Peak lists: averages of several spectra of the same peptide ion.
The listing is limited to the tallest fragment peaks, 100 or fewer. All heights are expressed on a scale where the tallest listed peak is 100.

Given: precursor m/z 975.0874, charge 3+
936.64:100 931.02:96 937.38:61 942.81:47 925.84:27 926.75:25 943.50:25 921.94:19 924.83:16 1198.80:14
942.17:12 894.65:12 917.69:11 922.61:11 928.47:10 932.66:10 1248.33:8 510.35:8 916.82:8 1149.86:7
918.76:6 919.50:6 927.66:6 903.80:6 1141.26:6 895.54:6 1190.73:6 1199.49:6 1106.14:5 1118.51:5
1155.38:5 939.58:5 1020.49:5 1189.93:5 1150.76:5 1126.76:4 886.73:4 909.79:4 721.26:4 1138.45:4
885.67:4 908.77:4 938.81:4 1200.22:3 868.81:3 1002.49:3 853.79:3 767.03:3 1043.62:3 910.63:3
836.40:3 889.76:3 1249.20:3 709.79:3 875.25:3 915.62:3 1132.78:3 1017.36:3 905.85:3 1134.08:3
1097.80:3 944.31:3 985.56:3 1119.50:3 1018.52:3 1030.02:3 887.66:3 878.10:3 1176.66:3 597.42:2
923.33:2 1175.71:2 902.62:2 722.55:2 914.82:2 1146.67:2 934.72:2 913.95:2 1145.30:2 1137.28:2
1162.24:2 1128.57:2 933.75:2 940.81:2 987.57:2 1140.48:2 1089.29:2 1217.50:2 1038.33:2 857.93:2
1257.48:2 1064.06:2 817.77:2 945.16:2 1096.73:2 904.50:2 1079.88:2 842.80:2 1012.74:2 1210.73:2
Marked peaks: 942.81 = parent-H3PO4(3+), 1198.80 = y21(2+), 894.65 = b17-H2O(2+), 1248.33 = y22(2+), 919.50 = y8-H3PO4, 1118.51 = y9, 1020.49 = y9-H3PO4, 1017.36 = y8, 1217.50 = y10
Sequence: EGNKVSGPYENSENSNVTS(ph)ESEETKK - toss-up, 45%; else EGNKVSGPYENSENSNVTSES(ph)EETKK - long shot, 25%; else EGNKVSGPYENSENSNVTSESEET(ph)KK - long shot, 10%; else EGNKVSGPYENSENS(ph)NVTSESEETKK - long shot, 10%

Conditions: The biological source of the sample is Plasmodium falciparum. Ions fragmented via CID. Expect fragment mass errors of up to 0.5 m/z.